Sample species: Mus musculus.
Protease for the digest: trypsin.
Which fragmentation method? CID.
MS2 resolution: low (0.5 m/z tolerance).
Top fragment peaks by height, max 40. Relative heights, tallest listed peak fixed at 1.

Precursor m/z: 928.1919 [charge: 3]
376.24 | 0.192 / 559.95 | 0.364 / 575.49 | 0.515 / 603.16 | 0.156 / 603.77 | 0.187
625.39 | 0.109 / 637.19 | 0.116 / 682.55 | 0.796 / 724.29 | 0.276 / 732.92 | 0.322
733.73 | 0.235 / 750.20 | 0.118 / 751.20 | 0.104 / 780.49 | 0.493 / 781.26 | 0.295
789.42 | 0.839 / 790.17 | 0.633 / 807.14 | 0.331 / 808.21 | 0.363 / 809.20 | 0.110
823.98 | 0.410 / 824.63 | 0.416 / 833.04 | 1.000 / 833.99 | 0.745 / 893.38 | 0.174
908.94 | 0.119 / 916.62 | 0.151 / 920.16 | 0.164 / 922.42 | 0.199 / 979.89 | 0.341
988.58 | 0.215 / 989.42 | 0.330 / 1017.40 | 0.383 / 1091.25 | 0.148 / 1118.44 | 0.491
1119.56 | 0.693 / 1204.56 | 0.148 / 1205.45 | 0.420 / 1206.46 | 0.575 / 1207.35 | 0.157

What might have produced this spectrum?
#1 [TMT6plex]-K[TMT6plex]FNGEDVDTISPTLGFNIK[TMT6plex] [almost certain]

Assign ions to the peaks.
376.24  y1
575.49  b6++
603.77  y9++
682.55  b8++
724.29  b9-NH3++ or b9-H2O++
732.92  b9++
750.20  y4
789.42  b10++
807.14  y5
823.98  b11-H2O++
833.04  b11++
920.16  y6
988.58  b14++
1017.40  b15++ or b5-NH3
1118.44  y8
1204.56  b18++
1205.45  y9

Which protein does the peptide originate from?
ADP-ribosylation factor-like protein 2 (Arl2, Q9D0J4), residues 35 to 53.